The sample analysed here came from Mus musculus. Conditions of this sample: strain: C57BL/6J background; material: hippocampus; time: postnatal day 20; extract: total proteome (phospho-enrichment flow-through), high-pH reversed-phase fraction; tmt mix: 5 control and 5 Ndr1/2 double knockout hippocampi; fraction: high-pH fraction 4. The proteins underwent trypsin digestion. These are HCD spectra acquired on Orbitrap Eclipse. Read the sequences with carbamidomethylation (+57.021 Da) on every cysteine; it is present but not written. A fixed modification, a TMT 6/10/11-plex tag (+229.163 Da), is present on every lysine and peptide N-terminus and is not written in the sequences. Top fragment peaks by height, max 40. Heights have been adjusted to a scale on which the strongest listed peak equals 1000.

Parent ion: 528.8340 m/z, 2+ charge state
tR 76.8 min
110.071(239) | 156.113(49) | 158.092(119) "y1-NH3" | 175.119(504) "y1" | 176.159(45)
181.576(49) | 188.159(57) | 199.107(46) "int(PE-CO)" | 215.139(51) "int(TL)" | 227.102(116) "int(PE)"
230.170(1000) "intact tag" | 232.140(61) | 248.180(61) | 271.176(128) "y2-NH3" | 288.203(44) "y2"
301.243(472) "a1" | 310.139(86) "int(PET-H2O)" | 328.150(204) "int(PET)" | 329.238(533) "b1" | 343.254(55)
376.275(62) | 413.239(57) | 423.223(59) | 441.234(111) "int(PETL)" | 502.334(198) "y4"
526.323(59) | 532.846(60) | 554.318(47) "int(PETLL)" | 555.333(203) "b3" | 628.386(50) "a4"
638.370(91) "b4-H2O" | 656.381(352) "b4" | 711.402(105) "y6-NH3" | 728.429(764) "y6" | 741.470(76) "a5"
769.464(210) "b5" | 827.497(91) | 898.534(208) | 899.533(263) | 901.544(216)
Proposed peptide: VPETLLR (near certain)
Mods: only the fixed ones; Calculated monoisotopic mass: 1055.6542 Da; Precursor mass error: -0.7 ppm; Bond coverage: 5 of 6; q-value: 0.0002; Protein's organism: Mus musculus